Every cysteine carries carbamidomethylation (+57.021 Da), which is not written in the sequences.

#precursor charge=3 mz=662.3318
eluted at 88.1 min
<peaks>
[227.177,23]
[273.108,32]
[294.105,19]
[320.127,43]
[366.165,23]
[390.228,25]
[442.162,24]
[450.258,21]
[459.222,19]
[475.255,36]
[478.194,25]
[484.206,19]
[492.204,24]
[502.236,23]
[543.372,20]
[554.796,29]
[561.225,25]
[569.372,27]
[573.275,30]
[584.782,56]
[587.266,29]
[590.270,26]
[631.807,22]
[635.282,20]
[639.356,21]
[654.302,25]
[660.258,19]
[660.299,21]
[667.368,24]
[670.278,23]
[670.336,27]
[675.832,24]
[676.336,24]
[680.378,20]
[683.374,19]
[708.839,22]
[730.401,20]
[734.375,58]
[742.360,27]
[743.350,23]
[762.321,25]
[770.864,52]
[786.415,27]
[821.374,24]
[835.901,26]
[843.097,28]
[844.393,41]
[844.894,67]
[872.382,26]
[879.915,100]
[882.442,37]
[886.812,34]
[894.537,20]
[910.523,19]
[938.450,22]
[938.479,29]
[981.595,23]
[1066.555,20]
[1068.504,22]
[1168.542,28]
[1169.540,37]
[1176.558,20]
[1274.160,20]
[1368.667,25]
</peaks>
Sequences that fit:
1. ILAFGDSITEGFHFAGFR (toss-up, 60%)
2. ILAFGDSLTEGFHFAGFR (long shot, 30%)
Peak identities, taking the likeliest candidate: 227.177 is b2, 320.127 is int(FGD), 584.782 is y10++, 675.832 is y12-H2O++, 676.336 is y12-NH3++, 734.375 is y6, 742.360 is y13++, 770.864 is y14++, 844.393 is y15++, 844.894 is y15++ M+1, 879.915 is y16++, 938.450 is y8, 1168.542 is y10, 1169.540 is y10 M+1, 1368.667 is y12

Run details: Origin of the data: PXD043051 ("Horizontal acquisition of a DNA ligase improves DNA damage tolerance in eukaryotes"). Species: Adineta vaga. Conditions of this sample: material: whole animal soluble protein extract. The proteins underwent trypsin digestion. Measured on timsTOF Pro.